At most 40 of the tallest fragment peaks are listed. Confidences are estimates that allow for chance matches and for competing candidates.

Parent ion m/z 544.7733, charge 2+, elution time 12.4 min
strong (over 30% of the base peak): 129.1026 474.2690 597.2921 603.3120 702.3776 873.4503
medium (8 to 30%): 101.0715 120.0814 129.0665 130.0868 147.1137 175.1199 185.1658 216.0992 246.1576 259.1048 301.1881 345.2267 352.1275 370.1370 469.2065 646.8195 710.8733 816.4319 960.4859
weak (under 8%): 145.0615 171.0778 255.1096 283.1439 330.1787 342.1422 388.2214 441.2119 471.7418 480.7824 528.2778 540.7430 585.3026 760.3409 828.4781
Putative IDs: {"GASGNVEEVAR": "very high"}
Modified residues: none; Chemical formula: C43H73N15O18; Monoisotopic mass: 1087.5258 Da; Precursor mass error: +5.7 ppm; Intensity explained: 59%; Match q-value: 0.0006; Order not fixed by the main ion series: G1-A2
Peaks accounted for: {"a2": 101.0715, "b2": 129.0665, "int SG": 145.0615, "y1": 175.1199, "b3": 216.0992, "y2": 246.1576, "b4-H2O": 255.1096, "int SGN": 259.1048, "y3": 345.2267, "b5-NH3": 370.1370, "b6-NH3": 469.2065, "y9-H2O²⁺": 471.7418, "y4": 474.2690, "y5-H2O": 585.3026, "y5": 603.3120, "y6": 702.3776, "y7": 816.4319, "y8": 873.4503, "y9": 960.4859}

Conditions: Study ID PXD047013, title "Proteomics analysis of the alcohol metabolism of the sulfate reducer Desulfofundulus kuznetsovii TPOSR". Species of origin: Desulfofundulus sp. TPOSR. Experimental condition: strain: TPOSR (DSM 110707); genome: GCF_011393055.1; material: cells; treatment: lactate (20 mM) as electron donor; time: mid-exponential phase. Enzyme used for proteolysis: trypsin. Run on Orbitrap Exploris 480, fragmented with HCD.